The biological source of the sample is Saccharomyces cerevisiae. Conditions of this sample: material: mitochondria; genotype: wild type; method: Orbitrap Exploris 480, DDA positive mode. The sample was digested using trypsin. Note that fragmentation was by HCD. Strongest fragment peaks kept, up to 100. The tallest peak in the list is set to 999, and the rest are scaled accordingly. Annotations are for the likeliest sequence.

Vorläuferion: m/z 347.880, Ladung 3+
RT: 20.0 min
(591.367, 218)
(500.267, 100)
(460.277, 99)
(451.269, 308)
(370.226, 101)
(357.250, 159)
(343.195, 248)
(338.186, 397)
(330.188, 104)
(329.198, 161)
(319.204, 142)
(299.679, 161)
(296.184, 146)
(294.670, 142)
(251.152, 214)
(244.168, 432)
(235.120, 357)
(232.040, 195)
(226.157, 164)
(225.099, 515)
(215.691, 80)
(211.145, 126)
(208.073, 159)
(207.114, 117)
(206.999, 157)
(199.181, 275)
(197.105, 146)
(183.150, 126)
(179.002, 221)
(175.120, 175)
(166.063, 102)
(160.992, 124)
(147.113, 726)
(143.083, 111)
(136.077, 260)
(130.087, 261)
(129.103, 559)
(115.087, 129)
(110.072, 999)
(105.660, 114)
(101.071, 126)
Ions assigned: y1+ at 147.113; y2+ at 244.168; y3+ at 357.250; y5+ at 591.367; y5++ at 296.184; b2+ at 225.099; b3+ at 338.186; b4+ at 451.269; b6++ at 343.195; y1-H2O+ at 129.103; y1-NH3+ at 130.087; y2-H2O+ at 226.157; a2+ at 197.105; int. IP-CO at 183.150; int. IP at 211.145; int. PH at 235.120; int. HL at 251.152; imm. H at 110.072
Rank 1: SHLIPHLPK, 0.99
Theoretical neutral mass: 1040.6131 Da
Explained intensity: 65%
Protein match: Glycine dehydrogenase (decarboxylating), mitochondrial (GCV2, P49095)
Organism: Saccharomyces cerevisiae
Order not fixed by the main ion series: S1-H2, P5-H6